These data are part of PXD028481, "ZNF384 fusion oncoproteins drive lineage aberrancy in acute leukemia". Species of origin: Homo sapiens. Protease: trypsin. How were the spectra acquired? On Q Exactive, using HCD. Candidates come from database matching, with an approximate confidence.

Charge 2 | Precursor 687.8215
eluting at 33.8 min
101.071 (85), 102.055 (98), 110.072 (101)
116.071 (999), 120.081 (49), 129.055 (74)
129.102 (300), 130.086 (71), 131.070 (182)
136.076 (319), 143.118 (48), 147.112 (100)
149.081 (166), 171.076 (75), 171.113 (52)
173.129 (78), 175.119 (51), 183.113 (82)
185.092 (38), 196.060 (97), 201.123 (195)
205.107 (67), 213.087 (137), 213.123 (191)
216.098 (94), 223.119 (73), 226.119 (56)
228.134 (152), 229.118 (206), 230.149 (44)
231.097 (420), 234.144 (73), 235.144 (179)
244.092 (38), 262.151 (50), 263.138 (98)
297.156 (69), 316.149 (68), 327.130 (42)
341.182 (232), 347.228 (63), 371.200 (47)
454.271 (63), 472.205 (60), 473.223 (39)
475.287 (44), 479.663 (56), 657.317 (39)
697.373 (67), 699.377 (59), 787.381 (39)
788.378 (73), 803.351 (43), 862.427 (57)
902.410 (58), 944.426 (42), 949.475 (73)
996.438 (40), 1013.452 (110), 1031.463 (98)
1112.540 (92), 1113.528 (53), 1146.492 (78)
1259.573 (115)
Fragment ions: y1 +P (116.07); y2 +D (231.10); b2 +LD (229.12); b4 +EN (472.21); b6 +KG (657.32); b9 +GTE (944.43); b10 +S (1031.46); b12 +LD (1259.57); y2-H2O (213.09); b10-H2O (1013.45); a2 (201.12); internal GGT (216.10); internal SLD (316.15); Imm-E (102.06)
Interpretation: LDENKGGTESLDP - 99%
Modified residues: none; Chemical formula: C56H91N15O25; Calculated monoisotopic mass: 1373.6311 Da; Mass error: -1.9 ppm; Cleavages seen: 7 of 12; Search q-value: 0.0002; Protein: Chromatin assembly factor 1 subunit B (CHAF1B, Q13112); Measured neutral mass: 1373.628 Da